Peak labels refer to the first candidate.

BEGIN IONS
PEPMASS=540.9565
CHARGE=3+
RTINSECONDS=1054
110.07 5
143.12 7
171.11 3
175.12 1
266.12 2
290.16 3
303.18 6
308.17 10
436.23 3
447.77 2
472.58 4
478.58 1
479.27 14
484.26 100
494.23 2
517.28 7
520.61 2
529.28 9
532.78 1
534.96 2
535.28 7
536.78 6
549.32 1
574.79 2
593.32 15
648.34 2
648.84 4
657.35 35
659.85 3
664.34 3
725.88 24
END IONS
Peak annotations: y1 (175.12), y2 (303.18), y7²⁺ (479.27), y8²⁺ (536.78), y9²⁺ (593.32), y10²⁺ (657.35), y11²⁺ (725.88), y11³⁺ (484.26), b2 (171.11), b3 (308.17), b4 (436.23), b5 (549.32), b6 (664.34), b9²⁺ (517.28), b11²⁺ (659.85), y10-H2O²⁺ (648.34), y10-NH3²⁺ (648.84), b3-H2O (290.16), a2 (143.12), p-H2O³⁺ (534.96), p-NH3³⁺ (535.28), int. HQ (266.12), int. HQID (494.23), immonium H (110.07)
Interpretation: AVHQIDQLQREQR (confidence 99%)
Formula: C67H113N25O22
Intensity explained: 93%
Bonds covered: 8 of 12
Observed mass: 1619.848 Da

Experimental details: Sample conditions: run type: standard. Precursors were fragmented using HCD. Source: synthetic peptides.